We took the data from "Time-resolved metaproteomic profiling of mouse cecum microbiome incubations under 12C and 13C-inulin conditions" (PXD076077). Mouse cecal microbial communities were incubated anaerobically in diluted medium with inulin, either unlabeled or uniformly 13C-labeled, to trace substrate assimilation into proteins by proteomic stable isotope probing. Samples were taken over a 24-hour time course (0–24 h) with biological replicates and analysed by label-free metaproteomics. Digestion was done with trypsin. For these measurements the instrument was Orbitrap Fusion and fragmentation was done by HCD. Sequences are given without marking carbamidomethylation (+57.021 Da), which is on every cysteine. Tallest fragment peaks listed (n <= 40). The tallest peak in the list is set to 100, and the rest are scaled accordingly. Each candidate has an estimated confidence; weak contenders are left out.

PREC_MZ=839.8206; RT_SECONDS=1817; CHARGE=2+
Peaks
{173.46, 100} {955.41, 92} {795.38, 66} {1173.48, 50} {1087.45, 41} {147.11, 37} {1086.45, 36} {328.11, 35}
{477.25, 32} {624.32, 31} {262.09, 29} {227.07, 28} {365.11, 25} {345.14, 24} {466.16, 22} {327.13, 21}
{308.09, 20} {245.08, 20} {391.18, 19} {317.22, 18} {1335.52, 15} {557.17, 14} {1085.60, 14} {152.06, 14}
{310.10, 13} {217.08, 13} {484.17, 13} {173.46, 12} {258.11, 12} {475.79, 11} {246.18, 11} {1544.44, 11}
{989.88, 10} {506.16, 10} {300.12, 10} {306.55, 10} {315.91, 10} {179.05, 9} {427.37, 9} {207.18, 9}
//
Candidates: {"EDTCSMCGNFCAVK": 0.99}
Theoretical neutral mass: 1677.6255 Da | Error: +0.7 ppm | Intensity explained: 56% | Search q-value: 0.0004 | Precursor neutral mass: 1677.627 Da
Fragment ions: 955.41 y8, 795.38 y7, 1173.48 y10, 1087.45 y9 M+1, 147.11 y1, 1086.45 y9, 328.11 b3-H2O, 477.25 y4, 624.32 y5, 262.09 TC internal, 227.07 b2-H2O, 245.08 b2, 317.22 y3, 217.08 a2, 246.18 y2, 506.16 b4